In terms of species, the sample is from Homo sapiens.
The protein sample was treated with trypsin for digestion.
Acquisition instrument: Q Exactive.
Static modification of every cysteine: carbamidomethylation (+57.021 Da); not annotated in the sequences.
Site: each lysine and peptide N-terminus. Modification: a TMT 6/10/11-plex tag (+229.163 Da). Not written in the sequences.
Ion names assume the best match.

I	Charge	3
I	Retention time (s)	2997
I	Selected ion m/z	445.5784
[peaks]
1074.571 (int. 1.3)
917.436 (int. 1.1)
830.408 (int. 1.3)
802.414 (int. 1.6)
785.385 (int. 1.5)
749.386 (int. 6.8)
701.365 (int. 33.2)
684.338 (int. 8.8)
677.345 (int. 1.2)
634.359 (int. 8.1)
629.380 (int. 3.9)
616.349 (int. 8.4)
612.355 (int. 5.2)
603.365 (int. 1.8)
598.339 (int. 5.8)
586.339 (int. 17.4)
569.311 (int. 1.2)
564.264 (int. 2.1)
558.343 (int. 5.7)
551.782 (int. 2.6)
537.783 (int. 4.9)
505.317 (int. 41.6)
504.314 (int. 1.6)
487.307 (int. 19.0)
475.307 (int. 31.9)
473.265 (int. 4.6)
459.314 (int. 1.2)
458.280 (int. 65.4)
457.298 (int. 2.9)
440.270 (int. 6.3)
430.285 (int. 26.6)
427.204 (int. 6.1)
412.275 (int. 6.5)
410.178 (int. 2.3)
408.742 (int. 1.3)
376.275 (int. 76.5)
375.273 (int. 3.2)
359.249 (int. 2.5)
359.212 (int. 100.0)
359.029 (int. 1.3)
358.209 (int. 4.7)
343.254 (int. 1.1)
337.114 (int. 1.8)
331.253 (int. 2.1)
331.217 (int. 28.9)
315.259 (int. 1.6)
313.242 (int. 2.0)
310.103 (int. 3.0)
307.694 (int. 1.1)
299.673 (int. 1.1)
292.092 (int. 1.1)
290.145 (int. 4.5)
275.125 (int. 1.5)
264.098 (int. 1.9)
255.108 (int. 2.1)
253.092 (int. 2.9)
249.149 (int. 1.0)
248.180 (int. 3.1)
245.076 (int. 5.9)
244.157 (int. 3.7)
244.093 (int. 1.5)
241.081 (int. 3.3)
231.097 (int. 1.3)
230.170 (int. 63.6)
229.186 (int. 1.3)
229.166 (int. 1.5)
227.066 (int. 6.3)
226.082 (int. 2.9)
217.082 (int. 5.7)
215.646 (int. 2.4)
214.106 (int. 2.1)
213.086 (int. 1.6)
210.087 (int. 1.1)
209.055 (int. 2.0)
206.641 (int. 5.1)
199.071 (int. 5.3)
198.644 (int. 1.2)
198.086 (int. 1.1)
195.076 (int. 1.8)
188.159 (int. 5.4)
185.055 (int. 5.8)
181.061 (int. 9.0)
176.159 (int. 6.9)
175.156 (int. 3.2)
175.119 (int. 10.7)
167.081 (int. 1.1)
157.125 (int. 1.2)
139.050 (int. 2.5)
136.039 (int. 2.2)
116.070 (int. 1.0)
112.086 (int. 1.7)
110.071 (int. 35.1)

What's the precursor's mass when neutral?
1333.713 Da, the result of (m/z minus 1.00728) times 3.

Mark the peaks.
y1 376.275 | y2 505.317 | y3 634.359 | y4 749.386 | b1 359.212 | b2 458.280 | b3 586.339 | b4 701.365 | b5 830.408 | y1-NH3 359.249 | y2-H2O 487.307 | y2-H2O 2+ 244.157 | y3-H2O 616.349 | b2-H2O 440.270 | b3-NH3 569.311 | b4-NH3 684.338 | a1 331.217 | a2 430.285 | a3 558.343 | a5 802.414 | int DE-CO 217.082 | int DE-H2O 227.066 | int QD 244.093 | int DE 245.076 | intact tag 230.170

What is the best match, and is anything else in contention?
EVQDEEK
Match confidence: 98%

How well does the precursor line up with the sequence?
The theoretical value, m/z 445.5783, yields a relative error of +0.2 ppm.

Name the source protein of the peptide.
NAD(P)H dehydrogenase [quinone] 1 (NQO1, P15559), residues 242 to 248.

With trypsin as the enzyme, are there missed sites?
Zero.

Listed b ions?
b1, b2, b3, b4 and b5.